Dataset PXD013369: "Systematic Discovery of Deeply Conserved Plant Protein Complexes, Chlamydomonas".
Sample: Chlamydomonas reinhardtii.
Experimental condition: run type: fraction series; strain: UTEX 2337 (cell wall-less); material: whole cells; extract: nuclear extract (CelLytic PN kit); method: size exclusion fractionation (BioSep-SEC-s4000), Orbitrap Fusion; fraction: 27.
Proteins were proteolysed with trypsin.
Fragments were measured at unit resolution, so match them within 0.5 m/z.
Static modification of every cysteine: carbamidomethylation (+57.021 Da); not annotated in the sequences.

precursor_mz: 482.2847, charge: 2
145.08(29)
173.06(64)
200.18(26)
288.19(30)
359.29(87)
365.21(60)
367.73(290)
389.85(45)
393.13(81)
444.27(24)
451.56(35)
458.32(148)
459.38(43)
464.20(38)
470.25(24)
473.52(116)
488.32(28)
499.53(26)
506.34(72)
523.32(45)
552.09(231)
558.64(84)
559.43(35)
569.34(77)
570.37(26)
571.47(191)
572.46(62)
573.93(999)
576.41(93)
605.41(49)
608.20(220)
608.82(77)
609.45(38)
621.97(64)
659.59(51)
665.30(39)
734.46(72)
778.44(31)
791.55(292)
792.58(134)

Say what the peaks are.
288.19 y2; 359.29 y3; 458.32 y4; 571.47 y5; 734.46 y6; 367.73 y6++; 791.55 y7; 173.06 b2; 393.13 b4; 506.34 b5; 605.41 b6; 488.32 b5-H2O; 145.08 a2; 365.21 a4; 473.52 precursor-H2O++; 459.38 y4 isotope; 572.46 y5 isotope; 792.58 y7 isotope

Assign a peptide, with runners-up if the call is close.
TAGYLVALR (prob. 99%)

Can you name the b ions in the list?
b2, b4, b5 and b6.

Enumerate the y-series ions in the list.
y2, y3, y4, y5, y6 and y7.